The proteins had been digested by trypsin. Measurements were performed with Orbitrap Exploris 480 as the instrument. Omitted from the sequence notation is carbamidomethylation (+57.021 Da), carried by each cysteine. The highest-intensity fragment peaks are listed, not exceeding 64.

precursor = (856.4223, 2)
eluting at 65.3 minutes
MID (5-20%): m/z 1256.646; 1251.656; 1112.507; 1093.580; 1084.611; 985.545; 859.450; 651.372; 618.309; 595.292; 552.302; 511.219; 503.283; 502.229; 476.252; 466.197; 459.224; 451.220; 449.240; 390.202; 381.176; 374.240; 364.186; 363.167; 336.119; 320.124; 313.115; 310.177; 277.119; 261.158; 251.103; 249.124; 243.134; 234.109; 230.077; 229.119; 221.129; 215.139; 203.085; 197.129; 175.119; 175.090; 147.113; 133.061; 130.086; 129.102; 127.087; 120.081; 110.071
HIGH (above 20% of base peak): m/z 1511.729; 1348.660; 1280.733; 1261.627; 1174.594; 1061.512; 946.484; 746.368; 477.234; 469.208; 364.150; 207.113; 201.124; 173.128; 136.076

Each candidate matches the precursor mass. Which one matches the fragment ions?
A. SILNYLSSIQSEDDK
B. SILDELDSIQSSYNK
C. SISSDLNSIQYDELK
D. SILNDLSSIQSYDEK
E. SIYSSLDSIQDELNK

Answer: E

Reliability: 99%
Fragment annotation:
m/z 147.113: y1
m/z 261.158: y2
m/z 374.240: y3
m/z 503.283: y4
m/z 618.309: y5
m/z 746.368: y6
m/z 859.450: y7
m/z 946.484: y8
m/z 1061.512: y9
m/z 1174.594: y10
m/z 1261.627: y11
m/z 1348.660: y12
m/z 1511.729: y13
m/z 201.124: b2
m/z 364.186: b3
m/z 451.220: b4
m/z 129.102: y1-H2O
m/z 130.086: y1-NH3
m/z 173.128: a2
m/z 215.139: int(EL-CO)
m/z 229.119: int(LD)
m/z 243.134: int(EL)
m/z 251.103: int(YS)
m/z 136.076: imm. Y